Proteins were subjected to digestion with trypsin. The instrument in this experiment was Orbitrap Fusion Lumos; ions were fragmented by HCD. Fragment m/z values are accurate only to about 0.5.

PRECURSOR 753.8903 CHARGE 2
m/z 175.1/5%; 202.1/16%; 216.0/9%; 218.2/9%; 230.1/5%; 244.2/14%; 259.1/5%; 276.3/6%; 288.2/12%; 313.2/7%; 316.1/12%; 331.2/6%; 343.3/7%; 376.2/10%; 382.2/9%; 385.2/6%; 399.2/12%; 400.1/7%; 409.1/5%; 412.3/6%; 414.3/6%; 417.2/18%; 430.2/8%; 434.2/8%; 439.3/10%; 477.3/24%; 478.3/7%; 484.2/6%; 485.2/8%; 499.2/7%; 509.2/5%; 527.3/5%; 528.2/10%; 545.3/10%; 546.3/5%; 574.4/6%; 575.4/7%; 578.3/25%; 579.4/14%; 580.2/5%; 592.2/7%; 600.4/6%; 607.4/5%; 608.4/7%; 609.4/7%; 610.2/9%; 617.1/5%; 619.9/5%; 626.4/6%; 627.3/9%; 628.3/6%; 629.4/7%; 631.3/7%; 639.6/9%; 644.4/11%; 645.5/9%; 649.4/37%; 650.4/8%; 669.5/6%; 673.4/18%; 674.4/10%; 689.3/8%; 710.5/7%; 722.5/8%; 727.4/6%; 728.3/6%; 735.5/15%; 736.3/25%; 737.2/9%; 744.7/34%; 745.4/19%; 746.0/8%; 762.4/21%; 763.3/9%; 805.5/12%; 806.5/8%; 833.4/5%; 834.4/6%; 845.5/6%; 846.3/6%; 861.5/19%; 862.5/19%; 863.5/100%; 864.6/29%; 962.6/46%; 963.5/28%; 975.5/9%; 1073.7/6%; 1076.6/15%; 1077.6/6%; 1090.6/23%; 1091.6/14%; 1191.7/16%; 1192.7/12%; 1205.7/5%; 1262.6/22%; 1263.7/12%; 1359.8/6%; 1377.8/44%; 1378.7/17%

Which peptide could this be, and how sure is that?
- NSNTQVTIATTGTAK | 0.99

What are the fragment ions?
  202.1 b2
  218.2 y2
  288.2 a3
  316.1 b3
  376.2 y4
  382.2 y8++
  399.2 b4-H2O
  417.2 b4
  477.3 y5
  478.3 y5 isotope
  527.3 b5-H2O
  528.2 b5-NH3
  545.3 b5
  578.3 y6
  626.4 b6-H2O
  627.3 b6-NH3
  631.3 y7-H2O
  644.4 b6 or y13-H2O++
  649.4 y7
  650.4 y7 isotope
  727.4 b7-H2O
  744.7 precursor-H2O++
  762.4 y8
  763.3 y8 isotope
  845.5 y9-H2O
  863.5 y9
  864.6 y9 isotope
  962.6 y10
  963.5 y10 isotope
  1090.6 y11
  1091.6 y11 isotope
  1191.7 y12
  1192.7 y12 isotope

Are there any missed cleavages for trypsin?
No, none.